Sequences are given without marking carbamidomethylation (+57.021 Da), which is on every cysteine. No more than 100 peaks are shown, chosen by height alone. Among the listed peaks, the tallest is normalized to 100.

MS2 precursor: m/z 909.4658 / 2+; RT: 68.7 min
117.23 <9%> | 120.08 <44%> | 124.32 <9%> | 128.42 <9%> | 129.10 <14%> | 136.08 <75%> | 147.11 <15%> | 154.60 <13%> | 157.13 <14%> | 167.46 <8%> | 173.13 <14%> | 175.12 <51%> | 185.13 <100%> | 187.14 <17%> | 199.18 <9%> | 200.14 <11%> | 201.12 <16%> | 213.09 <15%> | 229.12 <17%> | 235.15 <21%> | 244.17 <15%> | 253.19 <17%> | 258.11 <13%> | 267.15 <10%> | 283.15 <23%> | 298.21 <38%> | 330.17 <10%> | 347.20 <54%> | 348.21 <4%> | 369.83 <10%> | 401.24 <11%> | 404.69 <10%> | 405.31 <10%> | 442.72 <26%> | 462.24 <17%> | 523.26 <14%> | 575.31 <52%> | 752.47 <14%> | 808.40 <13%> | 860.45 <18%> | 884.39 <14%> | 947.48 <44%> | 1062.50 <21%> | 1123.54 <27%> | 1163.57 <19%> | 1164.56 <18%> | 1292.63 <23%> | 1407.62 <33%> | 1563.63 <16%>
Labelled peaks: 175.12 y1 +R, 347.20 y3 +AT, 462.24 y4 +D, 575.31 y5 +I, 860.45 y8 +GLD, 947.48 y9 +S, 1062.50 y10 +D, 1163.57 y11 +T, 1407.62 y13 +DE, 185.13 b2 +LA, 298.21 b3 +I, 330.17 y3-NH3, 808.40 y15-H2O²⁺, 157.13 a2, 201.12 internal-LD-CO, 229.12 internal-LD, 348.21 y3 isotope
Likeliest peptide: LAILDETDSGLDIDATR, probability 0.99
Chemical formula: C76H128N20O31
Calculated monoisotopic mass: 1816.9054 Da
Error: +6.4 ppm
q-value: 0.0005
From protein: FeS assembly ATPase SufC (HMPREF9195_01181, A0AA87TEY9)
Location: 165-181
Residues whose order the peaks leave open: L1-A2, D5-E6, G10-D12, A15-T16

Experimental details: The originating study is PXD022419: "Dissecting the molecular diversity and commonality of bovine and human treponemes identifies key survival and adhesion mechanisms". Sample details: organism: Treponema sp. T19; material: cell pellet. The enzyme used for digestion was trypsin. The instrument was Q Exactive.